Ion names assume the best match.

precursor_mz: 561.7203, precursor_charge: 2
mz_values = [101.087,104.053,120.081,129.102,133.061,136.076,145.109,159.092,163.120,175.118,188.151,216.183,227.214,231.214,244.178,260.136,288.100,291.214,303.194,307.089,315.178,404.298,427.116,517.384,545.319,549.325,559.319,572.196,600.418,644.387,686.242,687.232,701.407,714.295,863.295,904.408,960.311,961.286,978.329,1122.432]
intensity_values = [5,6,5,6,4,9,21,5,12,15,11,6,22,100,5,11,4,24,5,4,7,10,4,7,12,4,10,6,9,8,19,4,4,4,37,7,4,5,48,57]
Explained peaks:
136.076: imm. Y
145.109: whole tag
175.118: y1
260.136: b1
307.089: y2-NH3
572.196: b3
686.242: b4
714.295: y5
863.295: y6
1122.432: precursor
Candidate peptides:
  (itraq4)-N(deam)C(mmts)YNLC(mmts)R - 0.99
Chemical formula: C41[13C]3H71N12[15N]O13S4
Calculated mass: 1121.4248 Da
Explained intensity: 33%
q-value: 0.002
Order not fixed by the main ion series: L5-C6

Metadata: Organisms in this study: Triticum aestivum and Triticum turgidum subsp. durum. Amylase/trypsin inhibitors (ATIs) were silenced in common wheat (Bobwhite, by RNAi) and durum wheat (Svevo, by CRISPR-Cas9 editing), and controls and silenced lines were compared by several LC-MS/MS quantitation approaches. In this iTRAQ dataset each durum or common wheat repetition combined the control cultivar (two channels) and one silenced line (two channels) in a 4-plex, fractionated into 12 high-pH fractions. The sample: material: wholemeal flour (grain); extract: total extractable protein (50% 1-propanol, Tris-HCl, DTT), tryptic peptides; itraq mix: control cultivar (114, 116) and ATI-silenced line (115, 117). Enzymatic digestion was performed using trypsin. MS used: Q Exactive HF.